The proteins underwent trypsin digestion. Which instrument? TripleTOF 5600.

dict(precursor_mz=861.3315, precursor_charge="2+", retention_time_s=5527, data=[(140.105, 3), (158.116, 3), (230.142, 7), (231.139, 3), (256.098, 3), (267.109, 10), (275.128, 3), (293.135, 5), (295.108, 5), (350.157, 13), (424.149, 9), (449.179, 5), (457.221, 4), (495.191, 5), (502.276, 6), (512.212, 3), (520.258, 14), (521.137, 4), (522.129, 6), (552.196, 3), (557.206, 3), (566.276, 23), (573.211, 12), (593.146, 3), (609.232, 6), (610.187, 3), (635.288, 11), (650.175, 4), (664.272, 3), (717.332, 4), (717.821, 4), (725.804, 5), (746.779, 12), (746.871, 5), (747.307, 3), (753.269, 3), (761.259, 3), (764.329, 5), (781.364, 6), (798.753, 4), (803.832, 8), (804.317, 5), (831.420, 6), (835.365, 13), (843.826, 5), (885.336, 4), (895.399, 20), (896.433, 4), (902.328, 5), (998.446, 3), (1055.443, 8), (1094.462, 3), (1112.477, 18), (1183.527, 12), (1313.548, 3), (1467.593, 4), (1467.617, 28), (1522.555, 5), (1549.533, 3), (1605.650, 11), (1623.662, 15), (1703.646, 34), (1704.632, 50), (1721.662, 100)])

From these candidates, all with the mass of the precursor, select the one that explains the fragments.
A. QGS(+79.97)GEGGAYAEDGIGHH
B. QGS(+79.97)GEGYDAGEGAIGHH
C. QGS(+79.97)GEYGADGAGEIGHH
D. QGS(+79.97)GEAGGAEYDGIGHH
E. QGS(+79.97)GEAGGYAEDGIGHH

Result: E, QGS(+79.97)GEAGGYAEDGIGHH.

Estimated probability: 0.99
Explained peaks: y2 at 293.135, y3 at 350.157, y5 at 520.258, y6 at 635.288, y7 at 764.329, y8 at 835.365, y9 at 998.446, y10 at 1055.443, y11 at 1112.477, y12 at 1183.527, b6 at 610.187, y11-H2O at 1094.462, b5-H2O at 521.137, b5-NH3 at 522.129, b6-H3PO4 at 512.212, b7-NH3 at 650.175, b16-NH3 at 1549.533